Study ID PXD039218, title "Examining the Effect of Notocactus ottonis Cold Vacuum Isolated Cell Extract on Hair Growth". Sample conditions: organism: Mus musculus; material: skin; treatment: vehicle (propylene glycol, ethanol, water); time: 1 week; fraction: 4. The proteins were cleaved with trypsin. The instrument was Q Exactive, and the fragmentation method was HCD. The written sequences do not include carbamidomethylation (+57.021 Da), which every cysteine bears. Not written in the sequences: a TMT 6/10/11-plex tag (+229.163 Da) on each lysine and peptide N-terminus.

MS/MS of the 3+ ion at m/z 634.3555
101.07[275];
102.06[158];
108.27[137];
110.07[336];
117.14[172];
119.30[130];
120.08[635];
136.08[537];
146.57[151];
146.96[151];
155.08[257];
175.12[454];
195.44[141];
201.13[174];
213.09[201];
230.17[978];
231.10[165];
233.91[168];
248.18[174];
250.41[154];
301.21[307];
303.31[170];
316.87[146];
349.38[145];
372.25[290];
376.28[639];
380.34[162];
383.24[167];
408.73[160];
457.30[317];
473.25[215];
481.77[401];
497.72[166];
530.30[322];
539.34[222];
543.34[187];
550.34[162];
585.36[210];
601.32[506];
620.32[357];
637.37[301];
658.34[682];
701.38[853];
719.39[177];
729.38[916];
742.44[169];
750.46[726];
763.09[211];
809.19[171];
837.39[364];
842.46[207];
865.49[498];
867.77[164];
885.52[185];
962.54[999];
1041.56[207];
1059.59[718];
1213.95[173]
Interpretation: AANN(+0.98)GALPPDLSYIVR
Match probability: 0.90
Also possible: AAN(+0.98)NGALPPDLSYIVR [0.10]
The peaks do not settle the modification site.
Formula: C82[13C]4H138N21[15N]O26
Mass error: +10.0 ppm
Cleavages seen: 12 of 15
Protein: Cytochrome c1, heme protein, mitochondrial (Cyc1, Q9D0M3)
Order not shown by the fragments: N3-N4, Y13-V15
Assigned peaks (top candidate): 175.12 (y1), 550.34 (y4), 637.37 (y5), 750.46 (y6), 865.49 (y7), 962.54 (y8), 481.77 (y8++), 1059.59 (y9), 530.30 (y9++), 301.21 (b1), 372.25 (b2), 601.32 (b4), 658.34 (b5), 729.38 (b6), 842.46 (b7), 701.38 (a6), 201.13 (int LS), 213.09 (int PD), 136.08 (imm(Y)), 230.17 (cleaved tag)